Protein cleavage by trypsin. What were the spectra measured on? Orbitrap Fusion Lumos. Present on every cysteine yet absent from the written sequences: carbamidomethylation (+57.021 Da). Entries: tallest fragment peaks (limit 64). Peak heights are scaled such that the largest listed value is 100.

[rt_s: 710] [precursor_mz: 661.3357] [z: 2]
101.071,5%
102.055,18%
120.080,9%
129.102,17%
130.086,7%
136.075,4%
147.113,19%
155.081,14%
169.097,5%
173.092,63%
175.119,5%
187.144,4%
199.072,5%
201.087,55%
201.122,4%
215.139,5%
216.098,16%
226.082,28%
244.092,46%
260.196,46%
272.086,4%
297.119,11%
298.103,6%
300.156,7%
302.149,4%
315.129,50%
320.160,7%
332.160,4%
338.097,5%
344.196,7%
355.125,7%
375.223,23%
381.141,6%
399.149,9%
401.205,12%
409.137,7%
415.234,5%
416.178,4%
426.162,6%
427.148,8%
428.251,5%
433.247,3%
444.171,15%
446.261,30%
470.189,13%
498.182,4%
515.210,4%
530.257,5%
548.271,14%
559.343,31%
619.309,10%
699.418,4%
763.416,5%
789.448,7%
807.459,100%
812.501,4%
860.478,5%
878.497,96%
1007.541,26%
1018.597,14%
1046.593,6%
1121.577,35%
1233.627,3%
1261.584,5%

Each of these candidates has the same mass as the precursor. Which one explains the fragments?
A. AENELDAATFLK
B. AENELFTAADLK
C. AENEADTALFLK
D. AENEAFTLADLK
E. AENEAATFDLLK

It's D: AENEAFTLADLK.

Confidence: secure
Interpreted peaks: 102.055 E immonium, 120.080 F immonium, 129.102 y1-H2O, 130.086 y1-NH3, 147.113 y1, 173.092 a2, 187.144 int. TL-CO, 201.087 b2, 215.139 int. TL, 216.098 int. EN-CO, 226.082 int. EN-H2O, 244.092 int. EN, 260.196 y2, 297.119 b3-H2O, 298.103 b3-NH3, 300.156 int. LAD, 302.149 int. AFT-H2O, 315.129 b3, 320.160 int. AFT, 375.223 y3, 401.205 int. TLAD, 416.178 a4, 426.162 b4-H2O, 427.148 b4-NH3, 428.251 y4-H2O, 444.171 b4, 446.261 y4, 498.182 b5-NH3, 515.210 b5, 559.343 y5, 789.448 y7-H2O, 807.459 y7, 860.478 y8-H2O, 878.497 y8, 1007.541 y9, 1121.577 y10